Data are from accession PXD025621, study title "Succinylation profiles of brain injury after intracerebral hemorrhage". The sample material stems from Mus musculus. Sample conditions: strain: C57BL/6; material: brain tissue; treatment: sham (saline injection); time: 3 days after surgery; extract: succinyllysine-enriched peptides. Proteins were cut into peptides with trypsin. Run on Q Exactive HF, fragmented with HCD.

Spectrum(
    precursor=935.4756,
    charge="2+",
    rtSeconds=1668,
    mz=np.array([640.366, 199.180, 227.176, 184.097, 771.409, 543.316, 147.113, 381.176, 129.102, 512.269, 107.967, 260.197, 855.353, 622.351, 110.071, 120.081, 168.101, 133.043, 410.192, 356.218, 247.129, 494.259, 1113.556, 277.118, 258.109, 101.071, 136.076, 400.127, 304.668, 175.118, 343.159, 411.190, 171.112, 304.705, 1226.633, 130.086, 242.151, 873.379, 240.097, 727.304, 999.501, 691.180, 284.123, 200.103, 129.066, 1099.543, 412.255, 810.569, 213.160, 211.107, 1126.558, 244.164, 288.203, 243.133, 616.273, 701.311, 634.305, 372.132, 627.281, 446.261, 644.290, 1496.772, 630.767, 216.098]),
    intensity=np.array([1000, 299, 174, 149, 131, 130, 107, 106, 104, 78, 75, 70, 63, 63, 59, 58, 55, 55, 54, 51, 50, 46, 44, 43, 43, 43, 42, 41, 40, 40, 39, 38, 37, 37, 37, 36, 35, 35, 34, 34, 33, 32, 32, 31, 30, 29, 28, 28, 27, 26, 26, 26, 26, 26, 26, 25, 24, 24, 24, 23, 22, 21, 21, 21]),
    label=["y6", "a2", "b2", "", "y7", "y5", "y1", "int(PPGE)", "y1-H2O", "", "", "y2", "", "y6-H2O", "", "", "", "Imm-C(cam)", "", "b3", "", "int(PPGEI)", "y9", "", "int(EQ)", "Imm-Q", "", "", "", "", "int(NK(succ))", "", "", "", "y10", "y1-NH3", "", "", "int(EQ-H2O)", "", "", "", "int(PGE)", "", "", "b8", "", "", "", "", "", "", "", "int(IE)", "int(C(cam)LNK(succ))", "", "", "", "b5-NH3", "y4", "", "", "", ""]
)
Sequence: IIEQC(cam)LNK(succ)MPPGEIK, 99%
Theoretical neutral mass: 1868.9376 Da; Explained intensity: 64%; Cleavages seen: 10 of 14; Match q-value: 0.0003; Protein: NADH dehydrogenase [ubiquinone] iron-sulfur protein 2, mitochondrial (Ndufs2, Q91WD5); Residues: 343-357; Species: Mus musculus; Neutral mass: 1868.937 Da